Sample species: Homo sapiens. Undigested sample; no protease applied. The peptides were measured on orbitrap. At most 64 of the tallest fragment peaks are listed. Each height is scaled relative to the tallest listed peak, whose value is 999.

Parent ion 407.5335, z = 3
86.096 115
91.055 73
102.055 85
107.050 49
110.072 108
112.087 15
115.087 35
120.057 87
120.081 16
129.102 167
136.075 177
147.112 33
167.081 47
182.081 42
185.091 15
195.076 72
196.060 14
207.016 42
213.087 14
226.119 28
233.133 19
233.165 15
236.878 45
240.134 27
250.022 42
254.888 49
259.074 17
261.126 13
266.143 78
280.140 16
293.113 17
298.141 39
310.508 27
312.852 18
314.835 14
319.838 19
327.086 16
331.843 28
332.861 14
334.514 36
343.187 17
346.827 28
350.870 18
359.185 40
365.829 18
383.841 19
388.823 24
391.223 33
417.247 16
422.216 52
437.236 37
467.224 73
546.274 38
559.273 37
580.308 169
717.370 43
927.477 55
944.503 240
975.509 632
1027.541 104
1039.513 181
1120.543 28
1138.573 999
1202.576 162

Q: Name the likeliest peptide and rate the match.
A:
1. EM[Oxidation]ARHLREY, 99%

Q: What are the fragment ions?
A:
975.509	b8-64
944.503	y7
1039.513	b8
136.075	imm(Y)
580.308	y4
86.096	imm(L/I)
110.072	imm(H)
1027.541	y8-64
102.055	a1
467.224	y3
927.477	y7-17
717.370	y5
182.081	y1
359.185	y5(2+)
546.274	y8(2+)
437.236	y6(2+)
259.074	b2-18
293.113	y2-18
112.087	imm(R-17)
213.087	b2-64

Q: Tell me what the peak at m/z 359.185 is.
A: m/z 359.185 is labelled y5(2+), which refers to the last 5 residues (HLREY), charge 2+.

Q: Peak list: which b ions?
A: b8.